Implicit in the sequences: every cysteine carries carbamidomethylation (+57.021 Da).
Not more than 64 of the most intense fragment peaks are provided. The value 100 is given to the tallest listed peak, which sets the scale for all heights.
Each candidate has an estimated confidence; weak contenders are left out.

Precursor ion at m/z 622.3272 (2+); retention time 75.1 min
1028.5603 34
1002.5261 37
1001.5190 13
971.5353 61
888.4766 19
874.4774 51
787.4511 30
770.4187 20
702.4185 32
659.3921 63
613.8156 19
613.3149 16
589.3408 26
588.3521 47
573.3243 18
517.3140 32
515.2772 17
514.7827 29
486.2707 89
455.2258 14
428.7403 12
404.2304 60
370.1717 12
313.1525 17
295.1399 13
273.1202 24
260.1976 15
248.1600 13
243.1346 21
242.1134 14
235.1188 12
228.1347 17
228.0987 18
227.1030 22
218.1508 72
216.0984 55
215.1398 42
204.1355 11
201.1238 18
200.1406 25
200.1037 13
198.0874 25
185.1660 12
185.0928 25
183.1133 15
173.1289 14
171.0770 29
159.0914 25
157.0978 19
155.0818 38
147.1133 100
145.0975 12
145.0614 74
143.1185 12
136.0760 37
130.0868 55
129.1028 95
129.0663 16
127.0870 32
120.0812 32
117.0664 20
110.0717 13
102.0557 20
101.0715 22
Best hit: SGAGPSQAALWAK (99%)
Modified residues: none | Mass error: +3.3 ppm | Cleavages seen: 11 of 12 | Protein match: Nicotinate-nucleotide pyrophosphorylase [carboxylating] (QPRT, Q15274) | Residues the ladder does not order: S1-G2
Ion assignments: Q immonium = 101.0715 | a2 = 117.0664 | int. GP-CO = 127.0870 | int. GA = 129.0663 | y1-H2O = 129.1028 | y1-NH3 = 130.0868 | b2 = 145.0614 | y1 = 147.1133 | int. GP = 155.0818 | int. PS-CO = 157.0978 | W immonium = 159.0914 | int. PS = 185.0928 | b3-H2O = 198.0874 | int. QA = 200.1037 | y2-H2O = 200.1406 | y2-NH3 = 201.1238 | b3 = 216.0984 | y2 = 218.1508 | int. GPS = 242.1134 | b4 = 273.1202 | int. PSQ-H2O = 295.1399 | int. PSQ = 313.1525 | b5 = 370.1717 | y3 = 404.2304 | y8-H2O²⁺ = 428.7403 | int. PSQAA = 455.2258 | y9²⁺ = 486.2707 | y10²⁺ = 514.7827 | y4 = 517.3140 | y5 = 588.3521 | parent-NH3²⁺ = 613.8156 | y6 = 659.3921 | y7-NH3 = 770.4187 | y7 = 787.4511 | y8 = 874.4774 | y9 = 971.5353 | y10 = 1028.5603

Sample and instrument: The sample was prepared from Homo sapiens. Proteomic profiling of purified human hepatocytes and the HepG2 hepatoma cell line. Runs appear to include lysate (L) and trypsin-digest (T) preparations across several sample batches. Dissociation method: HCD.